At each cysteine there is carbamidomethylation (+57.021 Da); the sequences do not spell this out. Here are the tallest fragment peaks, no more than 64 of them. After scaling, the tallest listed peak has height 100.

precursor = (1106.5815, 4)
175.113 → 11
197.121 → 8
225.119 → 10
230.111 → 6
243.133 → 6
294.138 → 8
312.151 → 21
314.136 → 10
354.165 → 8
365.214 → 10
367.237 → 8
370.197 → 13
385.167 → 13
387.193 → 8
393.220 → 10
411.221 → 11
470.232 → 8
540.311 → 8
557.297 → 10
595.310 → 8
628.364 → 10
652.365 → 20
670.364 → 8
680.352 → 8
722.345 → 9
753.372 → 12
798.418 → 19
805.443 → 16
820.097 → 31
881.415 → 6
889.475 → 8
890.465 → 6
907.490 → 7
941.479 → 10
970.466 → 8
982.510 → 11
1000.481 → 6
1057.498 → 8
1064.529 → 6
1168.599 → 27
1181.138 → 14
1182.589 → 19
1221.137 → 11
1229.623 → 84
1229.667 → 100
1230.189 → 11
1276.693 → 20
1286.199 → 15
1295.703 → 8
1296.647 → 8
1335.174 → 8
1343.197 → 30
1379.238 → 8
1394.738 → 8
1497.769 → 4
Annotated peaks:
m/z 225.12: b2-H2O
m/z 243.13: b2
m/z 312.15: b3-H2O
m/z 314.14: int PTD
m/z 411.22: b4-H2O
m/z 557.30: b5
m/z 652.37: b6-H2O
m/z 670.36: b6
m/z 820.10: y21(3+)
m/z 1182.59: b11
m/z 1221.14: y21-NH3(2+)
m/z 1229.62: y21(2+)
m/z 1286.20: y22(2+)
m/z 1295.70: b12
m/z 1343.20: y23(2+)
Best candidate: ELSVQLQPTDALLCVANLPPSLTQQQFEELVRPFGSLER
Match confidence: 60%
Also possible: none close

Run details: Biological source: Homo sapiens. The enzyme used for digestion was trypsin. The measurements were made on TripleTOF 5600.